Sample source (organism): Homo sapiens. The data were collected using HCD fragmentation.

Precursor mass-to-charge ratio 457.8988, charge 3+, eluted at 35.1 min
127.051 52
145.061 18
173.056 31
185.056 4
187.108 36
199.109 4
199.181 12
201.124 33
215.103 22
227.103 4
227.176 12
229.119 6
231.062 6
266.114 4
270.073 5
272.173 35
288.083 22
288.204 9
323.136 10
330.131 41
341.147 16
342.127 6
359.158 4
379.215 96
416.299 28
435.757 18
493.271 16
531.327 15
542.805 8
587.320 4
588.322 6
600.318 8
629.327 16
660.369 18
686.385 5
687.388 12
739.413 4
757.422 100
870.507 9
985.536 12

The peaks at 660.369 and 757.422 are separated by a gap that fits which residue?
The distance between the peaks is 97.053, which fits the residue mass of proline (P), 97.053.

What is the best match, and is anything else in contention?
#1 GDDVDLPEDLRK 99%

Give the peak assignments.
y(6) = 757.422, y(6)^2+ = 379.215, int(DDV) = 330.131, int(DV-28) = 187.108, int(DL-28) = 201.124, b(2) = 173.056, y(3) = 416.299, int(DV) = 215.103, b(3) = 288.083, y(7)^2+ = 435.757, y(5) = 660.369, a(2) = 145.061, y(8)^2+ = 493.271, y(4) = 531.327, y(8) = 985.536, y(7) = 870.507, y(10)^2+ = 600.318, y(9)^2+ = 542.805, int(DD) = 231.062, int(DL) = 229.119, b(3)-18 = 270.073, int(PE) = 227.103, int(PE-28) = 199.109, y(6)-18 = 739.413

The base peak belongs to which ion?
At m/z 757.422: y(6), corresponding to the last 6 residues (PEDLRK), charge 1+.

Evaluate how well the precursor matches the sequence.
Theoretical m/z = 457.8965, thus error = +4.9 ppm.

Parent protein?
Complexin-4 (CPLX4, Q7Z7G2), residues 97 to 108.